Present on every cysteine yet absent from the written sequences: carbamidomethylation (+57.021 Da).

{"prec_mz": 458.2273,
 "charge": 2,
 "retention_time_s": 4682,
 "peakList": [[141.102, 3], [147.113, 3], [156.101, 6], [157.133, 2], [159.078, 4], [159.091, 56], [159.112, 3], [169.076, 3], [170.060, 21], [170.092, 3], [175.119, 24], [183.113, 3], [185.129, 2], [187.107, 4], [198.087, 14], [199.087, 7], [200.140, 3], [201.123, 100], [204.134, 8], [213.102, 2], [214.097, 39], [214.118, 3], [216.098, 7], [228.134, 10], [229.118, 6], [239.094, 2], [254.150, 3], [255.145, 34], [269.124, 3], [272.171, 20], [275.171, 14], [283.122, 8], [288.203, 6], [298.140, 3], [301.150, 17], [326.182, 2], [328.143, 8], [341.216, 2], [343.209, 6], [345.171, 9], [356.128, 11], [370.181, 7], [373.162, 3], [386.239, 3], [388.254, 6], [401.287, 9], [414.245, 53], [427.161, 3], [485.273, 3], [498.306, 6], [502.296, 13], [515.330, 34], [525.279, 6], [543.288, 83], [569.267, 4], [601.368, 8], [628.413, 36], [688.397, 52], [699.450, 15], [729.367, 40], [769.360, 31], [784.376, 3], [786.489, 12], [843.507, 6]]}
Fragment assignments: 159.091 (immonium W), 175.119 (y1), 255.145 (y2-NH3), 272.171 (y2), 326.182 (y3-NH3), 343.209 (y3), 345.171 (a2), 373.162 (b2), 414.245 (y4), 525.279 (y5-H2O), 543.288 (y5), 729.367 (y6)
Putative peptide: WWEAAPR [99%]
Chemical formula: C44H58N12O10
Theoretical neutral mass: 914.4399 Da
Backbone bonds with an ion: 6 of 6
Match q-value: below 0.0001
Neutral mass: 914.440 Da
Order not fixed by the main ion series: none
Probable second peptide in the scan: DISVNIAGK (2+), giving 147.113 (y1), 204.134 (y2), 229.118 (b2), 275.171 (y3), 388.254 (y4), 502.296 (y5), 601.368 (y6), 688.397 (y7)

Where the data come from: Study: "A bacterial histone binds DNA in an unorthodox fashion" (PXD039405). The sample: organism: Bdellovibrio bacteriovorus; material: cells; extract: whole cell extract; method: Q Exactive, HCD, 120 min gradient. Enzymatic digestion was performed using trypsin. The experiment used HCD for fragmentation.